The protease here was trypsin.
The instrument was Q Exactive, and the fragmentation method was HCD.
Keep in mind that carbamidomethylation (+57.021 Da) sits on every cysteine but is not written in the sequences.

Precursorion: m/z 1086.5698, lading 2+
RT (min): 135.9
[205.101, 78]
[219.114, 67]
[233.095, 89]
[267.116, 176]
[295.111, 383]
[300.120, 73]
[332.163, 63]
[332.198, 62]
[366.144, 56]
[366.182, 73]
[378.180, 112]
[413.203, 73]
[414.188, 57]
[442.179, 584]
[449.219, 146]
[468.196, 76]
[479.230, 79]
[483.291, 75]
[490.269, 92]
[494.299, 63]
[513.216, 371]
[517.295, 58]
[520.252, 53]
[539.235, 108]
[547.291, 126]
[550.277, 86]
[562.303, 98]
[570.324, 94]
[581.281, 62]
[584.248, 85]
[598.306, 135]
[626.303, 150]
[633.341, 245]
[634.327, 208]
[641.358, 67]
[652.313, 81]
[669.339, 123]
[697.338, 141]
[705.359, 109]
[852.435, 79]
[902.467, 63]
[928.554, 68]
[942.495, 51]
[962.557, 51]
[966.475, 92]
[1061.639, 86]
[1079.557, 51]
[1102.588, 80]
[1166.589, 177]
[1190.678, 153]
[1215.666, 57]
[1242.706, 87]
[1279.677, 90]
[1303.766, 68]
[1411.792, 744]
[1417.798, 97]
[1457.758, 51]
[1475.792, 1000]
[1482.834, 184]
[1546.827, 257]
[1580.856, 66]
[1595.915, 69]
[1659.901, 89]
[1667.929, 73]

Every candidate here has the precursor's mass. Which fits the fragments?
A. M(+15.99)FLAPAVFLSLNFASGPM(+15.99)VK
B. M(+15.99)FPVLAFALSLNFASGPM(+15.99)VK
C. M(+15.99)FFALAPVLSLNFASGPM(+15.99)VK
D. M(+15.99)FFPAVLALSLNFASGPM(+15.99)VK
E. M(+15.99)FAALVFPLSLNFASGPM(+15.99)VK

C, peptide M(+15.99)FFALAPVLSLNFASGPM(+15.99)VK.

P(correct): 99%
What each peak is:
ion	m/z
int FA	219.11
a(2)	267.12
b(2)	295.11
int FAL	332.20
int FFA	366.18
b(3)-64	378.18
a(3)	414.19
b(3)	442.18
b(4)-64	449.22
y(5)-64	483.29
y(4)	490.27
b(4)	513.22
y(5)	547.29
b(5)-64	562.30
y(6)-64	570.32
a(5)	598.31
b(5)	626.30
b(6)-64	633.34
y(6)	634.33
y(7)-64	641.36
a(6)	669.34
b(6)	697.34
y(7)	705.36
y(8)	852.44
y(9)	966.48
y(10)	1079.56
y(11)-64	1102.59
y(11)	1166.59
y(12)-64	1215.67
y(12)	1279.68
y(14)-64	1411.79
y(14)	1475.79
y(15)-64	1482.83
y(15)	1546.83
y(16)-64	1595.92
y(16)	1659.90